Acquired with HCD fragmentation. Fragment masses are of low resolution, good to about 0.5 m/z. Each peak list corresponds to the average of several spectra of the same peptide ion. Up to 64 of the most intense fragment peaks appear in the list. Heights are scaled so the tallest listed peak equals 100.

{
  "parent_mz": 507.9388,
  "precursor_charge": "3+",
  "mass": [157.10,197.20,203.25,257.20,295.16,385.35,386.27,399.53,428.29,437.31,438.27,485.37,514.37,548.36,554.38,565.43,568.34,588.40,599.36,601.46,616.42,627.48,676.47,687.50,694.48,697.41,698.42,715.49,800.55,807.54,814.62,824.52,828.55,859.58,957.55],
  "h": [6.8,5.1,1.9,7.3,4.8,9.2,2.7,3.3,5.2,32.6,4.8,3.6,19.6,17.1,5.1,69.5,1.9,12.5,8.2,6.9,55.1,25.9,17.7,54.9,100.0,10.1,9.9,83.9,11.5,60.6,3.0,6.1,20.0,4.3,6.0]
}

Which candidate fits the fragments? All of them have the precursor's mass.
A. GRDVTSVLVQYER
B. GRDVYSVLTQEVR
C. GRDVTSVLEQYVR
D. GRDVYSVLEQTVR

Answer: C
b and y ions matched: 6 for A, 1 for B, 9 for C and 1 for D.

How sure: very high, 99%
Peak labels: 197.20 = b2-17 | 257.20 = y2-17 | 428.29 = b4 | 437.31 = y3 | 438.27 = y3 isotope | 565.43 = y4 | 588.40 = y10-18^2+ or a6 | 599.36 = b6-17 | 616.42 = b6 | 676.47 = y5-18 | 694.48 = y5 | 697.41 = b7-18 | 715.49 = b7 | 800.55 = a8 | 807.54 = y6 | 828.55 = b8 | 957.55 = b9